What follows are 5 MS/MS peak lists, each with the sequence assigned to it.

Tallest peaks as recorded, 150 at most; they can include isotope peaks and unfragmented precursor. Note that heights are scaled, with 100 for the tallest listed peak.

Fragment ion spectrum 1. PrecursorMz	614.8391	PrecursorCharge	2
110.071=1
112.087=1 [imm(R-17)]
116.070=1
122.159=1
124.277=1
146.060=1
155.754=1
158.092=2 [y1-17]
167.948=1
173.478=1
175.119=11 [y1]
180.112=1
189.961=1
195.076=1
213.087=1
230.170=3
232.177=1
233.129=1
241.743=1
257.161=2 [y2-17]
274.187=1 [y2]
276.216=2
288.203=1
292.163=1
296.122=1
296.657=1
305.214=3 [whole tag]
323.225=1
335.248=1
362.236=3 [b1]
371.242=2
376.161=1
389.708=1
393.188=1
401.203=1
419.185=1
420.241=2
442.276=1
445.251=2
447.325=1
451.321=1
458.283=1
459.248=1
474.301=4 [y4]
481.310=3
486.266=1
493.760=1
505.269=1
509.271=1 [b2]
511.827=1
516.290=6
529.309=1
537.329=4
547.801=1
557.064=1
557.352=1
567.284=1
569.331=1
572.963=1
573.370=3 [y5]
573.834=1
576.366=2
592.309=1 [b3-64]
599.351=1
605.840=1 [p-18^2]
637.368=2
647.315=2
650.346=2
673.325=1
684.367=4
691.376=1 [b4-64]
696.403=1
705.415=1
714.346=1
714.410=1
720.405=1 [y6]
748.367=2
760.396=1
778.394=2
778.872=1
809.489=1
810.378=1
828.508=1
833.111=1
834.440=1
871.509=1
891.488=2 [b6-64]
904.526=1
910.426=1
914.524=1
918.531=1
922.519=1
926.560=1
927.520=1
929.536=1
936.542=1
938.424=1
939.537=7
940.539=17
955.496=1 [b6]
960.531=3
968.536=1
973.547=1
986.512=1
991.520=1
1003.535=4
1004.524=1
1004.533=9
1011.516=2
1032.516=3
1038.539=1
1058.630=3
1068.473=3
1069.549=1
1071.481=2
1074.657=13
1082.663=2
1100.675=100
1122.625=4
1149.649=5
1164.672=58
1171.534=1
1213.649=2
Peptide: (+304.21)-GM(+15.99)M(+15.99)VSLVR (very likely)

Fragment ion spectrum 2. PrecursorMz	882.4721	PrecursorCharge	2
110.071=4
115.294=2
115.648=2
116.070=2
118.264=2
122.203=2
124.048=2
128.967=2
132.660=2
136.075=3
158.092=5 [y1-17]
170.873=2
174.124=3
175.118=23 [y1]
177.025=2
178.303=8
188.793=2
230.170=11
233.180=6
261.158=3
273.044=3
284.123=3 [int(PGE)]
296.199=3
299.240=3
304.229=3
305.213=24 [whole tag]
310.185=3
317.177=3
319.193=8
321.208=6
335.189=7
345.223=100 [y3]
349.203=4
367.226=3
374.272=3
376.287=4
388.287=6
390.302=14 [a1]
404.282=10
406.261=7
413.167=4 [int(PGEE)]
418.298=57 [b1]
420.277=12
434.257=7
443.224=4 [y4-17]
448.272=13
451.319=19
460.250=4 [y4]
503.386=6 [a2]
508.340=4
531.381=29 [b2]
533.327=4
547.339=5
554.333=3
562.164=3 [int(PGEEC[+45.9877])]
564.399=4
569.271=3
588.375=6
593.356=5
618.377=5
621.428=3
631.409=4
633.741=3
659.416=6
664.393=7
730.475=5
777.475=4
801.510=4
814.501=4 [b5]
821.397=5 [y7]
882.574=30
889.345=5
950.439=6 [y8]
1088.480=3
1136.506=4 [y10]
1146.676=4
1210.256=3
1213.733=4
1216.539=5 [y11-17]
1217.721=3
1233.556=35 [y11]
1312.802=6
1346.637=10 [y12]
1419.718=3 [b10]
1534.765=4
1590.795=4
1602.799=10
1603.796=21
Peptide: [+304.2071]-LLPGEEC[+45.9877]VLDGLR (very likely)

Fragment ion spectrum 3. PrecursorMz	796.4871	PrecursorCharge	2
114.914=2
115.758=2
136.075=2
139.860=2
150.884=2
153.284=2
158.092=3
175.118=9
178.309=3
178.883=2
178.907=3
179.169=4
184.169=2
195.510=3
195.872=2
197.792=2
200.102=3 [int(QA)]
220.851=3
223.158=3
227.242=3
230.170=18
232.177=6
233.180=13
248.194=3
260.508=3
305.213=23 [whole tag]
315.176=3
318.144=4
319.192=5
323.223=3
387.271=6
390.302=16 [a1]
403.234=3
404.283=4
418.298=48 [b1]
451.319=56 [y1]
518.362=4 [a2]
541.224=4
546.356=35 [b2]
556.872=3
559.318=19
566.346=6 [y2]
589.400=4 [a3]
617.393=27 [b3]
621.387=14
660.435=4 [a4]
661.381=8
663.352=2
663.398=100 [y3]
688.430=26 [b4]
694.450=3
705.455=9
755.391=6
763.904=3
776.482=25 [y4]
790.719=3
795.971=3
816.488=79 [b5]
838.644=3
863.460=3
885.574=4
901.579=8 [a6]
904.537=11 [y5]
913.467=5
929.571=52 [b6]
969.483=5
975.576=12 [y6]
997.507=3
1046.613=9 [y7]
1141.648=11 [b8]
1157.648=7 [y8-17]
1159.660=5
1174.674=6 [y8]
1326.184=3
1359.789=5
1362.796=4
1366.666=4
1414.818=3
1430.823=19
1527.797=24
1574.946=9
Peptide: (+304.21)-LQAAQLPDK(+304.21) (near certain)

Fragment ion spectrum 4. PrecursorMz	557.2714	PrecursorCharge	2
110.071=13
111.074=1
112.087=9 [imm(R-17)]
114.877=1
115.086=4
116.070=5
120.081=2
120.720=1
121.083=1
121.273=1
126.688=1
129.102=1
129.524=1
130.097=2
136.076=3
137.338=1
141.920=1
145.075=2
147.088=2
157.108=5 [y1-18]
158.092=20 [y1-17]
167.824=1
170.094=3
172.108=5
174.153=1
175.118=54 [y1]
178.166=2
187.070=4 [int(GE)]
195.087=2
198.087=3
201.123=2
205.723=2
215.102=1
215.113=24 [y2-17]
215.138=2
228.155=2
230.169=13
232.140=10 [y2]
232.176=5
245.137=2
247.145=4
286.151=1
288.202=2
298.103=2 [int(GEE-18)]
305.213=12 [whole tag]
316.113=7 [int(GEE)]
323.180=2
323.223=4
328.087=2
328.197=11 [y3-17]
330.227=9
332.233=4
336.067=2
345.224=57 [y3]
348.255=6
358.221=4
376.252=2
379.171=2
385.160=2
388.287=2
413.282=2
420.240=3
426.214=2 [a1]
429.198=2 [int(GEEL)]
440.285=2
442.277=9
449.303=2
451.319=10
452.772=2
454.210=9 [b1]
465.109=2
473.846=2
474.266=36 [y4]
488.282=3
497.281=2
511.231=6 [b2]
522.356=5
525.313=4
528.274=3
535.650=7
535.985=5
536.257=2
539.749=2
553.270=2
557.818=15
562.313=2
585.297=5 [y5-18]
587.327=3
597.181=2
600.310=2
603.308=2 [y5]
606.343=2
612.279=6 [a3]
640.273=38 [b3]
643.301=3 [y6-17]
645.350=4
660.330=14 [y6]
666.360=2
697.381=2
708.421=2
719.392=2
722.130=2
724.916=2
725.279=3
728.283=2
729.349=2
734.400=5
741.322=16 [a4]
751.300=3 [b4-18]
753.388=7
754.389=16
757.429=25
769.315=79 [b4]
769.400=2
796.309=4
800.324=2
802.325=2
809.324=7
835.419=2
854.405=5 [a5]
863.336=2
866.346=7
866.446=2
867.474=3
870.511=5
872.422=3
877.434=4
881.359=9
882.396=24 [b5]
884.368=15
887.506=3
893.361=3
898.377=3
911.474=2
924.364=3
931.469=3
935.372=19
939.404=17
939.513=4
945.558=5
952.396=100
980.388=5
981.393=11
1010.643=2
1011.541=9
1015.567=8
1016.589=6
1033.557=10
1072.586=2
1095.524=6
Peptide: [+304.2071]-C[+45.9877]GEELGR (very likely)

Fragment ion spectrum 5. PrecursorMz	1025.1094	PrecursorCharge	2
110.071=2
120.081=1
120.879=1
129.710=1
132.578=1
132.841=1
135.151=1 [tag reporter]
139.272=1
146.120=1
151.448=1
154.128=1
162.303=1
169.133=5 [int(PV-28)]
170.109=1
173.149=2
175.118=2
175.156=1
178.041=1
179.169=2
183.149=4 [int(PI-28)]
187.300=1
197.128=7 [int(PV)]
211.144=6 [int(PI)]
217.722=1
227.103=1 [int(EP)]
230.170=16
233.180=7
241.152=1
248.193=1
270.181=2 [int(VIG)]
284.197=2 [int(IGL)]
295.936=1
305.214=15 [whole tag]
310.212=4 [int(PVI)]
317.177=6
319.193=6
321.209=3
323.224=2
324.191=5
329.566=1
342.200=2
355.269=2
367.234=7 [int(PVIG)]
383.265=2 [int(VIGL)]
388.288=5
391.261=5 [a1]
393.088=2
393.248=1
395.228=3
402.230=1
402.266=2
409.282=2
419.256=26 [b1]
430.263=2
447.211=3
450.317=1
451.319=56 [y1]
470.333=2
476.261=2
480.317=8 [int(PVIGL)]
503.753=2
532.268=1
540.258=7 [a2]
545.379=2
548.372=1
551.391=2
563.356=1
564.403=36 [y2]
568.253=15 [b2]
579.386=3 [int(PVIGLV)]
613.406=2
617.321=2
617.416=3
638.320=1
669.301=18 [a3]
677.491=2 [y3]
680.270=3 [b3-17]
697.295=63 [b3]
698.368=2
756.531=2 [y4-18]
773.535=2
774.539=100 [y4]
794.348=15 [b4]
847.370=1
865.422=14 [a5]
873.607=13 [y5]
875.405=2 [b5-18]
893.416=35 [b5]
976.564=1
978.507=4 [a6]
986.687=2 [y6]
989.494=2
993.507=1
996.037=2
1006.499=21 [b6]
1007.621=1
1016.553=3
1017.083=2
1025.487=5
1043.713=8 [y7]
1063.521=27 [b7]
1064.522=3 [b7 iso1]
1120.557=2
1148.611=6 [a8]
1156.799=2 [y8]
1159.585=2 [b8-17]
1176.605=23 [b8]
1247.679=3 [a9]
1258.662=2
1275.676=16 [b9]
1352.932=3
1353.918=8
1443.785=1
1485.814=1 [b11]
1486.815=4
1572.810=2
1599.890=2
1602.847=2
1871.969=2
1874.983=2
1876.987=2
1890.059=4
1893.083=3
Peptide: [+304.2071]-NC[+45.9877]EPVIGLVPILK[+304.2071] (very likely)

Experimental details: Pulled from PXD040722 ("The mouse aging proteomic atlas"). The specimen is from Mus musculus. The digestion used trypsin. Acquired on Orbitrap Fusion Lumos.